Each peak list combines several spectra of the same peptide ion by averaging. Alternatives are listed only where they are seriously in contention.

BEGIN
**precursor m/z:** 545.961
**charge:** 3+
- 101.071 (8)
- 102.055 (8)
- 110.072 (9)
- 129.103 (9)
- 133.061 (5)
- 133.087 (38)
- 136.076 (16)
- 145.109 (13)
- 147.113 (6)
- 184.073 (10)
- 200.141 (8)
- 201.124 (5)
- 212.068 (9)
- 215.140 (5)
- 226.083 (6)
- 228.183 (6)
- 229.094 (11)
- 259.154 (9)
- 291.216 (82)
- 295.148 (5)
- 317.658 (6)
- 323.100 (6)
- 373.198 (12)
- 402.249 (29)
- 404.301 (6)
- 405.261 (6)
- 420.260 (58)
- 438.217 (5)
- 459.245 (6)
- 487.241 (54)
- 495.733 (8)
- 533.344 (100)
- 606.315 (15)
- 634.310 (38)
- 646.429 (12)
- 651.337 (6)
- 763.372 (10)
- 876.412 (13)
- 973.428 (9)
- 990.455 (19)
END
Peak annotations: 101.071 imm Q, 102.055 imm E, 145.109 intact tag, 229.094 int(NN), 259.154 b1, 291.216 y1, 373.198 b2, 402.249 y2-H2O, 420.260 y2, 459.245 a3, 487.241 b3, 533.344 y3, 606.315 a4, 634.310 b4, 646.429 y4, 876.412 b6, 973.428 b7-NH3, 990.455 b7
Best hit: (itraq4)-NNNFQNNILEK(itraq4)
Assignment confidence: very strong
Modified residues: an iTRAQ 4-plex tag on the N-terminus and an iTRAQ 4-plex tag on K11
Theoretical neutral mass: 1634.8620 Da
Share of listed intensity explained: 72%
Cleavages seen: 9 of 10
Order not shown by the fragments: Q5-N6

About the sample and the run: Organism of origin: Plasmodium falciparum. The fragments were produced by HCD.